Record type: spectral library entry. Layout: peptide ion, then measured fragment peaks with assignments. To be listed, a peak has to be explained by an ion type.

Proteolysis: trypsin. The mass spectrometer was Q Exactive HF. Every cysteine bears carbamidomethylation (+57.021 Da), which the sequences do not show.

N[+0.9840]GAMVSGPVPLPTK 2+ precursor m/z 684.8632
104.053 <13.2> M immonium
129.102 <5.7> y1-H2O
130.087 <2.5> y1-NH3
145.061 <7.1> a2
147.113 <12.6> y1
169.133 <6.3> int. PV-CO
171.113 <3.2> int. PT-CO
173.056 <26.3> b2
175.089 <4.7> int. AM-CO
183.149 <6.1> int. PL-CO
187.108 <3.9> int. VS
197.128 <3.7> int. PV
199.107 <6.5> int. PT
203.085 <9.0> int. AM
203.121 <12.2> int. MV-CO
211.144 <7.1> int. PL
216.098 <16.3> a3
231.117 <4.6> int. MV
242.113 <4.7> int. SGP
244.093 <90.8> b3
248.160 <7.8> y2
254.149 <2.8> int. GPV
294.181 <2.8> int. PVP
327.202 <10.5> y3-H2O
341.181 <9.6> int. VSGP
345.213 <100.0> y3
347.138 <13.2> a4
375.133 <30.8> b4
407.266 <3.0> int. PVPL
409.246 <4.6> int. PLPT
458.295 <5.7> y4
537.340 <4.0> y5-H2O
543.224 <2.9> b6-H2O
555.349 <82.6> y5
751.471 <11.3> y7
808.492 <20.6> y8
895.523 <63.6> y9
994.590 <23.2> y10
1125.622 <4.5> y11
How sure: 0.98